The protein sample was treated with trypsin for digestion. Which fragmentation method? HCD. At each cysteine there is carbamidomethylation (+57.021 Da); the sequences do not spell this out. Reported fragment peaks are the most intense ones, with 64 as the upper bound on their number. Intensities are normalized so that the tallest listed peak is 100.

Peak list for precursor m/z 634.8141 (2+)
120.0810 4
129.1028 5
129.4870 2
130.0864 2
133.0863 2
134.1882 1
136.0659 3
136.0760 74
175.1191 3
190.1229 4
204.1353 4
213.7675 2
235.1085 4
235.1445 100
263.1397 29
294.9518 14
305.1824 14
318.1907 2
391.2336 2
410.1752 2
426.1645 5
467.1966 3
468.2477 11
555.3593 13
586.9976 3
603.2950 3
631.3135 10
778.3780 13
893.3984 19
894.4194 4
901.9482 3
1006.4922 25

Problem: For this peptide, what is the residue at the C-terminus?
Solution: It is lysine (K).

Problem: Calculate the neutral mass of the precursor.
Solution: Result 1267.614 Da; calc: (m/z − 1.00728) × 2.

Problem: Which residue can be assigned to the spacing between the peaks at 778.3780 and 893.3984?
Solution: A gap of 115.0204 fits asparagine (N) with deamidation, residue mass 115.0269.

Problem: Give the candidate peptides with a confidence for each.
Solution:
- YVLN[Deamidated]FYYTGK, near certain

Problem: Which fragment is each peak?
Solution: 204.1353 y2+ +GK | 305.1824 y3+ +T | 468.2477 y4+ +Y | 631.3135 y5+ +Y | 778.3780 y6+ +F | 893.3984 y7+ +N[Deamidated] | 1006.4922 y8+ +L | 263.1397 b2+ +YV | 129.1028 y1-H2O+ | 130.0864 y1-NH3+ | 235.1445 a2+ | 426.1645 int. N[Deamidated]FY | 120.0810 F immonium | 136.0760 Y immonium

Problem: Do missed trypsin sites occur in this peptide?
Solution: The peptide contains none.

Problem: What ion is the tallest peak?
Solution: m/z 235.1445 corresponds to a2+, i.e. the first 2 residues (YV), charge 1+, minus CO.

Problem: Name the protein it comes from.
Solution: Delayed-rectifier potassium channel regulatory subunit KCNS3 (KCNS3, Q9BQ31), residues 78 to 87.

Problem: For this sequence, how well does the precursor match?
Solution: The m/z should be 634.8135 in theory, so the error is +0.9 ppm.